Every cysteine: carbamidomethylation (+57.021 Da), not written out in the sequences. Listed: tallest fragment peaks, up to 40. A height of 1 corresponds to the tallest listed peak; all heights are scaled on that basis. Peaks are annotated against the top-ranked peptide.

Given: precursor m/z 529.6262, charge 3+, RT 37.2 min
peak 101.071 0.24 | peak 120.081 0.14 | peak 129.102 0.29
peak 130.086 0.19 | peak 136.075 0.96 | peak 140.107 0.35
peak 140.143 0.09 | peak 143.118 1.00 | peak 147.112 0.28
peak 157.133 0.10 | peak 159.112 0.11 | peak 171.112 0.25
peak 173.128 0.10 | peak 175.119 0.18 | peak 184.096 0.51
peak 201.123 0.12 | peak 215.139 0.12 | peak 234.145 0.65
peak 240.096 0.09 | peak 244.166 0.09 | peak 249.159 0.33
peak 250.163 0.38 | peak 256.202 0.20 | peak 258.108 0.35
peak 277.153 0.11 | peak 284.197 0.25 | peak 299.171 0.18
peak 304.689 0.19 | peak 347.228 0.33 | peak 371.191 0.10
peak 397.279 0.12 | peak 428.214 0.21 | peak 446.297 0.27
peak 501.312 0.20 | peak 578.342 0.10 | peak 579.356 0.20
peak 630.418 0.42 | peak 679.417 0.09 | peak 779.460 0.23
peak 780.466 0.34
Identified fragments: 101.071 [Imm-Q] | 129.102 [y1-H2O+] | 130.086 [y1-NH3+] | 143.118 [a2+] | 147.112 [y1+] | 171.112 [b2+] | 215.139 [y4-NH3++] | 234.145 [y2+] | 299.171 [b3+] | 347.228 [y3+] | 371.191 [int IQE] | 428.214 [b4+] | 446.297 [y4+]
First choice: GIQEIADSVK[+100.0160]VLSK
Reliability: 0.99
Error: +0.3 ppm
Backbone bonds with an ion: 7 of 13
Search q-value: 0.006
Residues the ladder does not order: G1-I2, I5-K10

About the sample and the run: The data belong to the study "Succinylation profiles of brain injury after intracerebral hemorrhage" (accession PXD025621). Source species: Mus musculus. The proteins were cleaved with trypsin. These are HCD spectra acquired on Q Exactive HF.